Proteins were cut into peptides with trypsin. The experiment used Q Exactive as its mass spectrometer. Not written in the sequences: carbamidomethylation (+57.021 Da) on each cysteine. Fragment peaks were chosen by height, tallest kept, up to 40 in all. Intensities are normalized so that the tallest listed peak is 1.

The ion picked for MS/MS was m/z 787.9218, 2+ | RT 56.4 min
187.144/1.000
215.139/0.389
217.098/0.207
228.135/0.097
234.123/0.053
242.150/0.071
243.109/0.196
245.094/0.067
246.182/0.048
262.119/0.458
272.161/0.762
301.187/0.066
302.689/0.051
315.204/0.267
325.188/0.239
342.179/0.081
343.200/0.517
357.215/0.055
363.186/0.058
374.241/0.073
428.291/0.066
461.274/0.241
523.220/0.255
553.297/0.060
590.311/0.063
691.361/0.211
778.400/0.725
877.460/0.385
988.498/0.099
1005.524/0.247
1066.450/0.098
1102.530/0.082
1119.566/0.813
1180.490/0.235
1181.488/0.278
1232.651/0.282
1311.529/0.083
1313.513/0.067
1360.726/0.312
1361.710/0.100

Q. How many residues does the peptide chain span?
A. The peptide is 15 residues long.

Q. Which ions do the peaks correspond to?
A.
a2: 187.144
b2: 215.139
int(IN): 228.135
int(LGA): 242.150
int(NQ): 243.109
y2: 246.182
b3: 272.161
a4: 315.204
b4-H2O: 325.188
int(NQV): 342.179
b4: 343.200
y3-NH3: 357.215
y3: 374.241
y4: 461.274
b6-NH3: 553.297
y5: 590.311
y6: 691.361
y7: 778.400
y8: 877.460
y9-NH3: 988.498
y9: 1005.524
y10-NH3: 1102.530
y10: 1119.566
y11: 1232.651
y13: 1360.726

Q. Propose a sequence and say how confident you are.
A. TLGAINQVSTESQVK (0.99)